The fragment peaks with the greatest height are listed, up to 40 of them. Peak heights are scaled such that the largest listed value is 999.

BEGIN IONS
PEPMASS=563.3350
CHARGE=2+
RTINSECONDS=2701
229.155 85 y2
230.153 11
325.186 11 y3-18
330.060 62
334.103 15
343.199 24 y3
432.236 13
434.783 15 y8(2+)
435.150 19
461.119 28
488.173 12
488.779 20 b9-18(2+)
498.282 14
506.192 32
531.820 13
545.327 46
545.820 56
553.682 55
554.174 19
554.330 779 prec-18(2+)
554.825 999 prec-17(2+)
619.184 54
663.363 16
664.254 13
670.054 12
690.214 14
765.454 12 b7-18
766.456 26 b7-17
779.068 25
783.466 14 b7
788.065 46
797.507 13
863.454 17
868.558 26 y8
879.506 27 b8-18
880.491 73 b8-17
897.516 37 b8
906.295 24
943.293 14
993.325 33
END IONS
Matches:
1. QEAKKVVNPL	fairly confident
Modifications: none
Molecular formula: C50H88N14O15
Monoisotopic mass: 1124.6554 Da
Mass error: +0.1 ppm
Matched intensity: 76%
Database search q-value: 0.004
Protein match: Large ribosomal subunit protein eL8 (RPL7A, P62424)
Location: 22-31
Observed mass: 1124.655 Da
Stretches of unproven order: Q1-E2, A3-V7, P9-L10

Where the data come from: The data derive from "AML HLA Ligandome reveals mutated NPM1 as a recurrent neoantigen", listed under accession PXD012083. Organism of origin: Homo sapiens. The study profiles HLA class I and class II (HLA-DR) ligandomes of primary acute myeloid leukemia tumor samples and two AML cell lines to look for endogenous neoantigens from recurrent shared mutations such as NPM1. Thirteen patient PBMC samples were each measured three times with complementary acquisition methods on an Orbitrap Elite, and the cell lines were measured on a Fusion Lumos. Sample preparation did not include digestion with a protease. Fragmentation technique: CID.